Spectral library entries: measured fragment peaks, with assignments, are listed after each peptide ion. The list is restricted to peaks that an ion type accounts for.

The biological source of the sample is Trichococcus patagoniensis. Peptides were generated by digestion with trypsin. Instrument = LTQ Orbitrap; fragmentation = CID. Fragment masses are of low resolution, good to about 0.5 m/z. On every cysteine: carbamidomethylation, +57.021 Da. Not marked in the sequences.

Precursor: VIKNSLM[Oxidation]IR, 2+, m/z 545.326
175.03 54 y1
418.19 52 y3-NH3
435.10 162 y3
439.29 988 y7++
455.29 70 b4
495.73 179 y8++
536.35 342 p-H2O++
635.35 238 y5
749.33 999 y6
877.45 431 y7
915.39 52 b8
Match probability: 99%

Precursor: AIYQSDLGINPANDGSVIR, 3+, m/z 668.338
464.93 837 y9++
476.11 140 b4
521.73 999 y10++
563.17 152 b5
597.85 152 y12-H2O++
606.60 508 y12++
622.35 196 b12++
646.14 372 y6
650.19 515 a6
736.62 242 b14++
760.11 245 y7
764.23 154 y15++
791.45 197 b7
858.54 230 b17++
910.28 233 y17++ or y9-H2O
961.17 676 b9
1075.37 650 b10
Match probability: 90%

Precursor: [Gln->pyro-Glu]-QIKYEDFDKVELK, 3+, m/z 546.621
259.95 141 y2
439.91 999 y7++
488.41 142 y4 or y8-H2O++
497.42 418 y8++
498.13 86 b4-H2O or b12+++
516.35 238 b4
561.71 145 y9++
625.30 375 b10++
643.19 398 y10++
645.36 385 b5
689.75 640 b11++
731.26 179 y6
760.54 340 b6
907.45 145 b7
Match probability: 99%

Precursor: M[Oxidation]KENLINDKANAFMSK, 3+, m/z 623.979
448.86 252 y8++
632.16 319 b5
679.87 221 b12++
697.30 185 y6
745.26 419 b6
753.28 169 b13++
768.25 345 y7
797.87 999 y14++
818.92 222 b14++
861.98 220 y15++
862.66 410 b15++
974.51 291 b8
Match probability: 99%